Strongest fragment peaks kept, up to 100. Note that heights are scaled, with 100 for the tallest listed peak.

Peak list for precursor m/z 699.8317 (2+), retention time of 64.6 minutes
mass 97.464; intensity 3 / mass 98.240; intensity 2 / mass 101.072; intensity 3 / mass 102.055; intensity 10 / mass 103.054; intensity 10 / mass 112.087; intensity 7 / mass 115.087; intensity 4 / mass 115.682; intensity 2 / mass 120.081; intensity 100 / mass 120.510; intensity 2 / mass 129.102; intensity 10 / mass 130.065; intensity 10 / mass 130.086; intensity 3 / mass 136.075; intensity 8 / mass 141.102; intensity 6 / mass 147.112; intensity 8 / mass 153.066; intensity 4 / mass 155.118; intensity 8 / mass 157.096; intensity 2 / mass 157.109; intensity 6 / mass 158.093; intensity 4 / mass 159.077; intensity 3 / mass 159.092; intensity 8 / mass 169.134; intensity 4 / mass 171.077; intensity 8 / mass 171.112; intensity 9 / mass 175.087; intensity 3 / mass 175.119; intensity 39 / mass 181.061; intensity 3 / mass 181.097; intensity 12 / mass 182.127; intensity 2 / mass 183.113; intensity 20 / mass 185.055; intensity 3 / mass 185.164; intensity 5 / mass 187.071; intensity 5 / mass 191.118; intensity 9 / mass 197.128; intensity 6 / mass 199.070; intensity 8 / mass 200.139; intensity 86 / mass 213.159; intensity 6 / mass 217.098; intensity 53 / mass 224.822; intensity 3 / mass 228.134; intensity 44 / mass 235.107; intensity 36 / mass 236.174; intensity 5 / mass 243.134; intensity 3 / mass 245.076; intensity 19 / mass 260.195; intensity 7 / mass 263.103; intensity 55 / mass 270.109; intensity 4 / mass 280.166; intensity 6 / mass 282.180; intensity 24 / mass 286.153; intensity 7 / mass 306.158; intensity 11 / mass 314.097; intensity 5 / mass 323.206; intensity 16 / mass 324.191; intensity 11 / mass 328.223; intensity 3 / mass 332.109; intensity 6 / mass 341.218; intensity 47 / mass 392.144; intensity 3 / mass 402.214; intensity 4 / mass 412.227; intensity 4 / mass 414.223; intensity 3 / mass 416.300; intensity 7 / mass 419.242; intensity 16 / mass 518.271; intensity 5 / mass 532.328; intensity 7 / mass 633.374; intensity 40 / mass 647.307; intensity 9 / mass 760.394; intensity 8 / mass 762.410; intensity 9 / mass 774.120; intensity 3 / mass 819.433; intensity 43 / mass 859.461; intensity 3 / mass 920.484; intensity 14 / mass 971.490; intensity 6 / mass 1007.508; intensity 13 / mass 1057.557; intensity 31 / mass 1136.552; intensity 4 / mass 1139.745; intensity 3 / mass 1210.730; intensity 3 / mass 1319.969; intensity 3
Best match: FDESTGETILMR
P(correct): 0.99
Modifications: none | Molecular formula: C59H95N15O22S | Monoisotopic mass: 1397.6497 Da | Explained intensity: 41% | Cleavages seen: 10 of 11 | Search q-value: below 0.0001 | Measured neutral mass: 1397.649 Da | Order not fixed by the main ion series: F1-D2
Peaks accounted for: 102.055 = immonium E, 112.087 = immonium R-NH3, 120.081 = immonium F, 157.109 = y1-H2O, 158.093 = y1-NH3, 175.119 = y1, 235.107 = a2, 263.103 = b2, 306.158 = y2, 314.097 = internal-DES-H2O, 328.223 = internal-TIL, 332.109 = internal-DES, 392.144 = b3, 402.214 = y3-NH3, 419.242 = y3, 532.328 = y4, 633.374 = y5, 762.410 = y6, 819.433 = y7, 920.484 = y8, 1007.508 = y9, 1136.552 = y10

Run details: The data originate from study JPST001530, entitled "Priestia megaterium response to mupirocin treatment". Organism of origin: Priestia megaterium NBRC 15308 = ATCC 14581. The digesting enzyme was trypsin. For these measurements the instrument was Q Exactive.